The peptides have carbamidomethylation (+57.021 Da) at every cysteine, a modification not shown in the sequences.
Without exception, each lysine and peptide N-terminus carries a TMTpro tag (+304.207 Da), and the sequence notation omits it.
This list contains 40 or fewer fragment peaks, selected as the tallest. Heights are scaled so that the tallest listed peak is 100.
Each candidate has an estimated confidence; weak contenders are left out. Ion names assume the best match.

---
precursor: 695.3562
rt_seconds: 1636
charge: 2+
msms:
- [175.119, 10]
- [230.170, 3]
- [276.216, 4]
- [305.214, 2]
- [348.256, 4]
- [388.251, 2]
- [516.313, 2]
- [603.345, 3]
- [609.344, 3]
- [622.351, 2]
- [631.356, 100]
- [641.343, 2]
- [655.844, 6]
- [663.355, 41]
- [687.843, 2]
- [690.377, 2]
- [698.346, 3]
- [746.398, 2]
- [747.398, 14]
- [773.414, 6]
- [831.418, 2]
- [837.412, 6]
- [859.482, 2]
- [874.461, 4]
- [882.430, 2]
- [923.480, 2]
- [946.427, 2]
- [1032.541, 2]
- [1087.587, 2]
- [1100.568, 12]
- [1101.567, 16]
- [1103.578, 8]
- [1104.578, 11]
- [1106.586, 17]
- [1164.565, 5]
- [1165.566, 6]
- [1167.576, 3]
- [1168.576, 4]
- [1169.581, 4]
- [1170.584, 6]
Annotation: 175.12 = y1 | 305.21 = intact tag | 516.31 = y4 | 603.35 = y5 | 663.36 = parent-CH4SO²⁺ | 690.38 = y6 | 773.41 = y7-CH4SO | 837.41 = y7 | 874.46 = y8-CH4SO | 923.48 = b6-CH4SO
Top hit: M[Oxidation]TM[Oxidation]SSLVER
Assignment confidence: 90%
Runners-up: none
Mods: oxidation on M1 and oxidation on M3 | Backbone bonds with an ion: 5 of 8 | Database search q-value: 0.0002 | Species: Mus musculus | Stretches of unproven order: M1-T2, L6-E8

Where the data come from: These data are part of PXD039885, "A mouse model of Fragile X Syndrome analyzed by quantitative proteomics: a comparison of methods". Origin (species): Mus musculus. Recorded for this sample: material: cerebellum; tmt mix: wild type and Fmr1 knockout. Proteolytic enzyme: trypsin. Measured on Orbitrap Eclipse (HCD).